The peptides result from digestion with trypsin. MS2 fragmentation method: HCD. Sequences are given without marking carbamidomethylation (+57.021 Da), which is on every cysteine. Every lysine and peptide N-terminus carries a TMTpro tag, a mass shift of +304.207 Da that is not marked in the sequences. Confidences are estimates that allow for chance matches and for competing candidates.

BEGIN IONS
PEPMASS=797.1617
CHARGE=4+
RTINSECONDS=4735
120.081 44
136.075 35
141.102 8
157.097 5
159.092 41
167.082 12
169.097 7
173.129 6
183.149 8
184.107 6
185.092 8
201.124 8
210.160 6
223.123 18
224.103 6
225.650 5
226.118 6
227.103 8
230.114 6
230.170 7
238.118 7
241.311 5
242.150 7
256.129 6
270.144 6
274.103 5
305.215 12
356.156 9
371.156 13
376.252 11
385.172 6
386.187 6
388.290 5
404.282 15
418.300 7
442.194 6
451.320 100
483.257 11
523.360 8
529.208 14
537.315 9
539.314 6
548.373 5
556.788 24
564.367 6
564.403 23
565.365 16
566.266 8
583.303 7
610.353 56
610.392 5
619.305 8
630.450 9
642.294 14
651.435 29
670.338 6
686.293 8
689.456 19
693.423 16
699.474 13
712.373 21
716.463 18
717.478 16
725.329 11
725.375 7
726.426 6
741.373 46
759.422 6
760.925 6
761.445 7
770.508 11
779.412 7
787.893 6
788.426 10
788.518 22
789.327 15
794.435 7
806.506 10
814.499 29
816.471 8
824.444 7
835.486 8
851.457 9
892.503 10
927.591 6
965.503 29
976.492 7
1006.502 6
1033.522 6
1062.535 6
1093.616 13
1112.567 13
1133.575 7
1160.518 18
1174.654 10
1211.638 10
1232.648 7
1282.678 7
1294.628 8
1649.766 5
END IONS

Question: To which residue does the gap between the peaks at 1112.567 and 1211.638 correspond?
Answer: The gap is 99.071, which matches valine (V), residue mass 99.068.

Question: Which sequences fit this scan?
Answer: AYAPSGNFVACGGLDNICSIYSLK (99%)

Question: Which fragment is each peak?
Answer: immonium F = 120.081, immonium Y = 136.075, int(APS-H2O) = 238.118, int(APS) = 256.129, cleaved tag = 305.215, int(PSGN) = 356.156, b1+ = 376.252, y1+ = 451.320, b2+ = 539.314, y2+ = 564.403, b3+ = 610.353, y3+ = 651.435, b5+ = 794.435, y4+ = 814.499, b6+ = 851.457, y5+ = 927.591, b7+ = 965.503, b8+ = 1112.567, y7+ = 1174.654, b9+ = 1211.638, b10+ = 1282.678